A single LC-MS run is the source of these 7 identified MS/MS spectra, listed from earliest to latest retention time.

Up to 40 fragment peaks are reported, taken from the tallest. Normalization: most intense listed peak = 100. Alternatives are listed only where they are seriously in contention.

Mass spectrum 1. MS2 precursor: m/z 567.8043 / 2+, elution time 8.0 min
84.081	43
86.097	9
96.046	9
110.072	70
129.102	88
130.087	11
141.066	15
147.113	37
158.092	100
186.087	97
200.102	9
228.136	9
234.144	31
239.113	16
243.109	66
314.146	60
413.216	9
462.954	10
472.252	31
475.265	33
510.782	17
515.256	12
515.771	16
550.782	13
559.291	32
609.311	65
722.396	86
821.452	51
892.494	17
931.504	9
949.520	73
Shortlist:
  NAGAVIHTHSK, secure
Formula: C48H79N17O15
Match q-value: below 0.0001
Assignments: y_1 at 147.113 | y_2 at 234.144 | y_4 at 472.252 | y_5 at 609.311 | y_6 at 722.396 | y_8 at 892.494 | y_9 at 949.520 | y_9++ at 475.265 | y_10++ at 510.782 | b_2 at 186.087 | b_3 at 243.109 | b_4 at 314.146 | b_5 at 413.216 | y_1-H2O at 129.102 | y_1-NH3 at 130.087 | y_9-H2O at 931.504 | a_2 at 158.092 | prec-NH3++ at 559.291 | internal-AGA at 200.102 | internal-GAV at 228.136 | internal-HT at 239.113 | immonium K-NH3 at 84.081 | immonium L/I at 86.097 | immonium H at 110.072

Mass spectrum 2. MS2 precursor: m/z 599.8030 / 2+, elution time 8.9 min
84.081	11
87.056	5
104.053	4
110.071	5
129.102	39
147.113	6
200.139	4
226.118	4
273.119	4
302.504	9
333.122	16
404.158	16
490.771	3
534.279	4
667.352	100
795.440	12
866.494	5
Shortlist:
  MSNAKPSPNPR, secure
Formula: C49H83N17O16S
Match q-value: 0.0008
Assignments: y_6 at 667.352 | y_7 at 795.440 | y_8 at 866.494 | y_9++ at 490.771 | y_10++ at 534.279 | b_3 at 333.122 | b_4 at 404.158 | internal-AK at 200.139 | internal-SNA at 273.119 | immonium K-NH3 at 84.081 | immonium N at 87.056 | immonium M at 104.053

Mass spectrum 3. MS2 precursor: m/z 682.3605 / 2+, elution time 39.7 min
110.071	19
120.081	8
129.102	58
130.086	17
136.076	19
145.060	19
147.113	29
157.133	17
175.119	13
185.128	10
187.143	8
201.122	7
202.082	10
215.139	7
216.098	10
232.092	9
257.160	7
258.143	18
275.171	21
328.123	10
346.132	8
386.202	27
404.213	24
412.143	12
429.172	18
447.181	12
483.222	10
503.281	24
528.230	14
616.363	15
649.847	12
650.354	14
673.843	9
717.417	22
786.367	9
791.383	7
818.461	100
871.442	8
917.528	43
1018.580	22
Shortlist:
  SGSNTVTTLVEQK, probable
Formula: C56H98N16O23
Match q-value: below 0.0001
Assignments: y_1 at 147.113 | y_2 at 275.171 | y_3 at 404.213 | y_4 at 503.281 | y_5 at 616.363 | y_6 at 717.417 | y_7 at 818.461 | y_8 at 917.528 | y_9 at 1018.580 | b_2 at 145.060 | b_3 at 232.092 | b_4 at 346.132 | b_5 at 447.181 | y_1-H2O at 129.102 | y_1-NH3 at 130.086 | y_2-H2O at 257.160 | y_2-NH3 at 258.143 | y_3-H2O at 386.202 | b_4-H2O at 328.123 | b_5-H2O at 429.172 | prec-NH3++ at 673.843 | internal-TL-CO at 187.143 | internal-TV at 201.122 | internal-SN at 202.082 | internal-TL at 215.139 | internal-NT at 216.098

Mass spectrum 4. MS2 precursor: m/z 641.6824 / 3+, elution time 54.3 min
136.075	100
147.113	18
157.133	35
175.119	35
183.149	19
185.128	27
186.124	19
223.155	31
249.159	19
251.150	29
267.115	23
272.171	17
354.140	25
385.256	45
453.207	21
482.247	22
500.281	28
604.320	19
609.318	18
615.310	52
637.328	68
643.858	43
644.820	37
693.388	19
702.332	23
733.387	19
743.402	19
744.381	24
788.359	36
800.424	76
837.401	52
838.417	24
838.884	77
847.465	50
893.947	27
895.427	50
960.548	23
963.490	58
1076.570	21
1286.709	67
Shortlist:
  LATDHVPILYGKDDLPR, secure
Formula: C87H139N23O26
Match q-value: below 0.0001
Assignments: y_1 at 175.119 | y_2 at 272.171 | y_3 at 385.256 | y_4 at 500.281 | y_5 at 615.310 | y_6 at 743.402 | y_7 at 800.424 | y_8 at 963.490 | y_8++ at 482.247 | y_9 at 1076.570 | y_11 at 1286.709 | y_11++ at 643.858 | y_12++ at 693.388 | b_2 at 185.128 | b_6 at 637.328 | b_8 at 847.465 | b_9 at 960.548 | a_2 at 157.133 | internal-GK at 186.124 | internal-TDH at 354.140 | internal-TDHV at 453.207 | immonium Y at 136.075

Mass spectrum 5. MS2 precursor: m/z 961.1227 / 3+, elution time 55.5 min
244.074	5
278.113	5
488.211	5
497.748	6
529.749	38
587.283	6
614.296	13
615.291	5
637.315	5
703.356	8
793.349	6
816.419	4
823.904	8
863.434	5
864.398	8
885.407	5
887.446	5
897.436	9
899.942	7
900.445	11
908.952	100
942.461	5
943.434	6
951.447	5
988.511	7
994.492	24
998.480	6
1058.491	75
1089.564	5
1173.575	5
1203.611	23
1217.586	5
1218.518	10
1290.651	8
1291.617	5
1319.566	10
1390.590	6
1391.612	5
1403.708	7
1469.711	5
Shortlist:
  AVYNGVDQLKQQFATC[Carbamidomethyl]PPANEQM[Oxidation]QK, probable
Formula: C123H193N35O41S2
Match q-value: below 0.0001
Assignments: y_6 at 793.349 | y_9 at 1058.491 | y_9++ at 529.749 | y_10 at 1218.518 | y_11 at 1319.566 | y_12 at 1390.590 | y_21++ at 1217.586 | y_8-CH4SO at 897.436 | y_9-CH4SO at 994.492 | y_9-CH4SO++ at 497.748 | b_5-NH3 at 488.211 | b_6-NH3 at 587.283 | b_9-H2O at 942.461 | b_15-NH3++ at 823.904

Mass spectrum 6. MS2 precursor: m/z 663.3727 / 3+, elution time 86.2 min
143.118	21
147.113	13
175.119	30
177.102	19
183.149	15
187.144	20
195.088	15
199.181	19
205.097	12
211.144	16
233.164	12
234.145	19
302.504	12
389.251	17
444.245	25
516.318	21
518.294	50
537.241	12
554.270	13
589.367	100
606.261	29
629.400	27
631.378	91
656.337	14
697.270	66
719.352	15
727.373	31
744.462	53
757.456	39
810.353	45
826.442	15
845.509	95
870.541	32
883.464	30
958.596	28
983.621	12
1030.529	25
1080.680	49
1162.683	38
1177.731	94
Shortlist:
  GIDKQNAVGFLTLLETLR, probable
Formula: C89H150N24O27
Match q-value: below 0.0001
Assignments: y_1 at 175.119 | y_3 at 389.251 | y_4 at 518.294 | y_5 at 631.378 | y_6 at 744.462 | y_7 at 845.509 | y_8 at 958.596 | y_10 at 1162.683 | b_6 at 656.337 | b_7 at 727.373 | b_8 at 826.442 | b_9 at 883.464 | b_10 at 1030.529 | a_2 at 143.118 | internal-GF-CO at 177.102 | internal-GF at 205.097

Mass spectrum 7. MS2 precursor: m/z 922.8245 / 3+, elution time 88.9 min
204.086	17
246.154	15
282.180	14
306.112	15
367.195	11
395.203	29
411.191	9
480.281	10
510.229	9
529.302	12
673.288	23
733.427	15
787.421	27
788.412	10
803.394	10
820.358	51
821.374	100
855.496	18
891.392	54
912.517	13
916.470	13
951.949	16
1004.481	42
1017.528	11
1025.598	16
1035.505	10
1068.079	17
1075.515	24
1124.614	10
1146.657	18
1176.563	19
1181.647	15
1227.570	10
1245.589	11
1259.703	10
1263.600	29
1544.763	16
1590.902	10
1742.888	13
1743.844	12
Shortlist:
  ASM[Oxidation]VNIDMAQVFALIGEKVPTFAGIK, probable
Formula: C125H204N30O36S2
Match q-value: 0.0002
Assignments: y_7 at 733.427 | y_11 at 1146.657 | y_15 at 1590.902 | y_20++ at 1068.079 | y_21++ at 1124.614 | y_22++ at 1181.647 | b_3 at 306.112 | b_19++ at 1017.528 | b_17-CH4SO at 1742.888

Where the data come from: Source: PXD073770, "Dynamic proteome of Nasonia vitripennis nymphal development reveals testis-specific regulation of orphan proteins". The sample is from Nasonia vitripennis. Digest: trypsin. Note that the instrument was Q Exactive HF.